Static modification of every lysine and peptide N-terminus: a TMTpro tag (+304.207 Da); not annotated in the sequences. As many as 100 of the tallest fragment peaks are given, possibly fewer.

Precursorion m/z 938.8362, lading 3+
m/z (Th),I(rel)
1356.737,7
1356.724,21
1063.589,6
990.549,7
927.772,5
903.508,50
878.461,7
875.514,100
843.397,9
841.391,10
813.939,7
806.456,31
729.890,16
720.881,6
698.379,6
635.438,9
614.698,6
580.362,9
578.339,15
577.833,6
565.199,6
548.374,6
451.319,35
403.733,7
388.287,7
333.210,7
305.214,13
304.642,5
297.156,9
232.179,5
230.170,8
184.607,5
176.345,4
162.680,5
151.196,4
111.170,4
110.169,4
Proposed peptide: KSSQDSDTPAQASPPEEK
Match confidence: probable, 90%
Mods: only the fixed ones; Formula: C101[13C]21H199N25[15N]6O43; Calculated mass: 2813.4865 Da; Error: +0.1 ppm; From protein: Rho GTPase-activating protein 27 (Arhgap27, A2AB59); Position in protein: 457-474; Precursor neutral mass: 2813.487 Da; Residues whose order the peaks leave open: K1-D5, S6-D7, T8-A12, P15-E16
Fragment annotation: y1 451.319; y2 580.362; y4 806.456; y4^2+ 403.733; y5 903.508; y6 990.549; y11^2+ 729.890; b5^2+ 577.833; b7 1356.724; b8-NH3^2+ 720.881; internal-PAQ 297.156; whole tag 305.214

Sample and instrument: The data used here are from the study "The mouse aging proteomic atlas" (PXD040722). Organism of origin: Mus musculus. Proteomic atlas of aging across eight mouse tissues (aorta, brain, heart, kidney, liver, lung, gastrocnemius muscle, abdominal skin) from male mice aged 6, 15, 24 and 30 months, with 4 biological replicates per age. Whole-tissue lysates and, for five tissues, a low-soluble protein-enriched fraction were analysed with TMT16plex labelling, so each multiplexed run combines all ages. The sample: strain: C57BL/6J; genotype: wild type; mixed in run: ages 6, 15, 24 and 30 months. Protein digestion was performed with trypsin. Which instrument? Orbitrap Fusion Lumos.